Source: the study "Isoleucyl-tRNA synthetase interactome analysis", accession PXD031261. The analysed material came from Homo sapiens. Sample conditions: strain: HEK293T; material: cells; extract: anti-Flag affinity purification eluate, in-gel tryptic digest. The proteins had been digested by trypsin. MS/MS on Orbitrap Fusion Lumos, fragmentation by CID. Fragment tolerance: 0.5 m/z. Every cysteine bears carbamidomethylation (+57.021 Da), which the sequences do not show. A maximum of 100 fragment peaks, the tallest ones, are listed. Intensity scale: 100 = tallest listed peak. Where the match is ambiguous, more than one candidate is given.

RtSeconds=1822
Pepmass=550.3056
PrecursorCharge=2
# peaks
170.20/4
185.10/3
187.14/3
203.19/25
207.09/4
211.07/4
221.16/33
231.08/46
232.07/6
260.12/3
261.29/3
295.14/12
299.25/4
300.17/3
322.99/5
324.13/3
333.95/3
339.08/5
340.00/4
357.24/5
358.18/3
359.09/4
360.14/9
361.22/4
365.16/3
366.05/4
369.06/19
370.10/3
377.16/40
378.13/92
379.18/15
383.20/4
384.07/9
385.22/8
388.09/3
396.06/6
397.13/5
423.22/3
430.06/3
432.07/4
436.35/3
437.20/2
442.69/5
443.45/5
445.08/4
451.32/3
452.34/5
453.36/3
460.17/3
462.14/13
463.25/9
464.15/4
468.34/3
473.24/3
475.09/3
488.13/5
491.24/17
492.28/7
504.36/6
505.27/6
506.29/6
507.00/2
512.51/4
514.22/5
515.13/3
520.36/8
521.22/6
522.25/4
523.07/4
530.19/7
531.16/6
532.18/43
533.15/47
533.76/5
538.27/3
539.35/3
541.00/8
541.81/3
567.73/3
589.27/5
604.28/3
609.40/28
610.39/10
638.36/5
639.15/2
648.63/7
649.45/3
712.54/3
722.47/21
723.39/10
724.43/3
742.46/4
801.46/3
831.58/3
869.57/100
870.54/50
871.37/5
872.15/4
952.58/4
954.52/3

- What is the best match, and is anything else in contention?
  TEFIFTTIK
Match confidence: almost certain, 99%
Competing matches: n/a

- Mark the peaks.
  260.12: y2, 462.14: y4, 609.40: y5, 722.47: y6, 869.57: y7, 231.08: b2, 378.13: b3, 491.24: b4, 638.36: b5, 360.14: b3-H2O, 473.24: b4-H2O, 203.19: a2, 379.18: b3 isotope, 492.28: b4 isotope, 610.39: y5 isotope, 723.39: y6 isotope, 870.54: y7 isotope

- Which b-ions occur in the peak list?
  b2, b3, b4 and b5.